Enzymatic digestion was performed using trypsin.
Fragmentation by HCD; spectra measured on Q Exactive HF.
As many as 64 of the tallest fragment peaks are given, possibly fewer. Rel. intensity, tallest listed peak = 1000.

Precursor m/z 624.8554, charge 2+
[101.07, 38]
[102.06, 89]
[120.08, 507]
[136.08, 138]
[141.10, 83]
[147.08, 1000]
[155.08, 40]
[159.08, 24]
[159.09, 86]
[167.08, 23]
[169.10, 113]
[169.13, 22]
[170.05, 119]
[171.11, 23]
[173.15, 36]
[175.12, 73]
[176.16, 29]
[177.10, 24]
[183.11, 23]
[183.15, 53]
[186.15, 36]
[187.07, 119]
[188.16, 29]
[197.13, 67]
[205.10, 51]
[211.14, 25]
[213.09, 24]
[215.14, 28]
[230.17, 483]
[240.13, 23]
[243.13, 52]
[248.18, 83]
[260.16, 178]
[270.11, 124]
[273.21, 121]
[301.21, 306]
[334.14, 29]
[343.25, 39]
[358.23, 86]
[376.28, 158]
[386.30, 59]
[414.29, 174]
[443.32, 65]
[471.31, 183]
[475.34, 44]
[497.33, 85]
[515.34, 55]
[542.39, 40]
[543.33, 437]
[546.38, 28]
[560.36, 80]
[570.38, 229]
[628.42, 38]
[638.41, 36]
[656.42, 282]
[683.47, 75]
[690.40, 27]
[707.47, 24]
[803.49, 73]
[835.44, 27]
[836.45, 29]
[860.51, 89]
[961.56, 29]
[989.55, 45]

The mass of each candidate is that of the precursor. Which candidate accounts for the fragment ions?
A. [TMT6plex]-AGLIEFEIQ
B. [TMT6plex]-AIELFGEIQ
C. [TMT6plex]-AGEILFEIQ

B; [TMT6plex]-AIELFGEIQ.

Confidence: 99%
Ion assignments: 147.08 is y1+, 260.16 is y2+, 301.21 is b1+, 414.29 is b2+, 543.33 is b3+, 656.42 is b4+, 803.49 is b5+, 860.51 is b6+, 989.55 is b7+, 243.13 is y2-NH3+, 638.41 is b4-H2O+, 273.21 is a1+, 386.30 is a2+, 515.34 is a3+, 628.42 is a4+, 961.56 is a7+, 159.08 is int(GE-CO), 177.10 is int(FG-CO), 187.07 is int(GE), 205.10 is int(FG), 334.14 is int(FGE), 101.07 is immonium Q, 102.06 is immonium E, 120.08 is immonium F, 230.17 is cleaved tag